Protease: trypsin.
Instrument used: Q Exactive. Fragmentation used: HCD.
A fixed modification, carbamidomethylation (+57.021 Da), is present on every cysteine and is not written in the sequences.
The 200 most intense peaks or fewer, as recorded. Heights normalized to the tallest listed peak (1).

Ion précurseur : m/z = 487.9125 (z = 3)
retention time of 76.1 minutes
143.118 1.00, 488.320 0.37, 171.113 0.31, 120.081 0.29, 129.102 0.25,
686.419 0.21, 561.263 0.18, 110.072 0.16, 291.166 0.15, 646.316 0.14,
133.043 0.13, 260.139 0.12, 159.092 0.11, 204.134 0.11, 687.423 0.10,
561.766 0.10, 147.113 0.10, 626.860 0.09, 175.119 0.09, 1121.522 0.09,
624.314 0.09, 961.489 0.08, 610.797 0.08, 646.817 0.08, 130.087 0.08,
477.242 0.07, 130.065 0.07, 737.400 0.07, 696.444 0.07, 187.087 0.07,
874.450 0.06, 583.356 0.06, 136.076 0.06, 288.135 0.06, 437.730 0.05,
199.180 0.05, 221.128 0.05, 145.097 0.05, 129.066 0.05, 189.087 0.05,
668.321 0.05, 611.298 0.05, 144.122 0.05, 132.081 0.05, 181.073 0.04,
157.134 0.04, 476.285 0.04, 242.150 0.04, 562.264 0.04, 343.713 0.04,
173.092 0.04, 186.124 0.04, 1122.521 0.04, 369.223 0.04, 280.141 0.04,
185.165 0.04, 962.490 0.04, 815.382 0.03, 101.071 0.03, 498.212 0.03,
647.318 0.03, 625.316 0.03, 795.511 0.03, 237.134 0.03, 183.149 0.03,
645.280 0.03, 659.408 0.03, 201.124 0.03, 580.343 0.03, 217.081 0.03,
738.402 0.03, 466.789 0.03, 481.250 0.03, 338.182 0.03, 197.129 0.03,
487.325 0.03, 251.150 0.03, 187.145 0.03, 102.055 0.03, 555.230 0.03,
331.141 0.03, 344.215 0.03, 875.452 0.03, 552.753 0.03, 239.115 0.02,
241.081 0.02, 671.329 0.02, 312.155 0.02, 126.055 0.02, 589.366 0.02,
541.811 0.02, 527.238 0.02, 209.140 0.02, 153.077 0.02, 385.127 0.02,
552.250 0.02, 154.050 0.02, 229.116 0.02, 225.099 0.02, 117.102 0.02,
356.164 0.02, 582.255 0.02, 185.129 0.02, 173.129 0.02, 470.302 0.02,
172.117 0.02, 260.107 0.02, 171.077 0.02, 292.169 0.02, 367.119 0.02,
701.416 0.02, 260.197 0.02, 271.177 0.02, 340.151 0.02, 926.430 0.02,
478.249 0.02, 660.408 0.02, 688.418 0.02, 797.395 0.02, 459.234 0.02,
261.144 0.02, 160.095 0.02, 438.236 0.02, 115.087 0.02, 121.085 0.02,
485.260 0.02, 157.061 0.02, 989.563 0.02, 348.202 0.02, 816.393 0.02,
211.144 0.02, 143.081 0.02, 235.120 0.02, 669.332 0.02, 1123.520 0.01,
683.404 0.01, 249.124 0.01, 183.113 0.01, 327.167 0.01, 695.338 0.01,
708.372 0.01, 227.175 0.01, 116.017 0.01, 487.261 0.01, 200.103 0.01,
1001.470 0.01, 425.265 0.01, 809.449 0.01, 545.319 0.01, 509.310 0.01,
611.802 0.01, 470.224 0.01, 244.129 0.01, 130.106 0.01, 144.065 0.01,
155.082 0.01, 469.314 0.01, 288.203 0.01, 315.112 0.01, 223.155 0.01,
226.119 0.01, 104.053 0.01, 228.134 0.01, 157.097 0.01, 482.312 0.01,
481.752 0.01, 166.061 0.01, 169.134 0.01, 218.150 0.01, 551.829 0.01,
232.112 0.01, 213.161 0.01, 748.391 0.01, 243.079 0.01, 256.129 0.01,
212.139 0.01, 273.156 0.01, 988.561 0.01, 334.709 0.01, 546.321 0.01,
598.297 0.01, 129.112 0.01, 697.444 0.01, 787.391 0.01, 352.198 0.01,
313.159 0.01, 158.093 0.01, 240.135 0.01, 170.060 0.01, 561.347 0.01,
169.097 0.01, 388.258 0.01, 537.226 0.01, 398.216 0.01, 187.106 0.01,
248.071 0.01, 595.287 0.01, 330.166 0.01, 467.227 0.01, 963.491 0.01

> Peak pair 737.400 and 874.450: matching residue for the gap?
Subtraction gives 137.050, which matches the residue mass of histidine (H) (137.059).

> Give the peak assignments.
imm. H at 110.072 | imm. F at 120.081 | imm. F isotope at 121.085 | y1-H2O at 129.102 | y1-NH3 at 130.087 | imm. C(cam) at 133.043 | a2 at 143.118 | a2 isotope at 144.122 | y1 at 147.113 | imm. W at 159.092 | imm. W isotope at 160.095 | b2 at 171.113 | b2 isotope at 172.117 | y2-H2O at 186.124 | y2-NH3 at 187.106 | y2 at 204.134 | int HL-CO at 223.155 | int SH at 225.099 | int VC-CO at 232.112 | b3 at 242.150 | int CS at 248.071 | int HL at 251.150 | int VC at 260.107 | y3-H2O at 273.156 | y3 at 291.166 | y3 isotope at 292.169 | int AVC at 331.141 | int SHL at 338.182 | int CSH-H2O at 367.119 | int CSH at 385.127 | int HLF at 398.216 | y7++ at 437.730 | y4-H2O at 459.234 | y4 at 477.242 | y4 isotope at 478.249 | y8++ at 481.250 | y8++ isotope at 481.752 | int CSHL at 498.212 | y9-NH3++ at 552.753 | y9++ at 561.263 | y9++ isotope at 561.766 | y9++ 2nd isotope at 562.264 | y10++ at 610.797 | y10++ isotope at 611.298 | y10++ 2nd isotope at 611.802 | y5 at 624.314 | y5 isotope at 625.316 | y11++ at 646.316 | y11++ isotope at 646.817 | y11++ 2nd isotope at 647.318 | y6 at 737.400 | y6 isotope at 738.402 | y7 at 874.450 | y7 isotope at 875.452 | y8 at 961.489 | y8 isotope at 962.490 | y8 2nd isotope at 963.491 | y9 at 1121.522 | y9 isotope at 1122.521 | y9 2nd isotope at 1123.520

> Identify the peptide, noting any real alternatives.
AVAVCSHLFWSGK, probable

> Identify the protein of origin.
Vacuolar protein sorting-associated protein 35 (NEMVEDRAFT_v1g161846, A7RRD4), residues 641 to 653; number of other genes with the same peptide: 1.

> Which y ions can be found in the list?
y1, y2, y3, y4, y5, y6, y7, y8, y9, y10 and y11.

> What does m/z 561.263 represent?
The signal at m/z 561.263 corresponds to y9++, namely the last 9 residues (CSHLFWSGK), charge 2+.

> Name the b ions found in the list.
b2 and b3.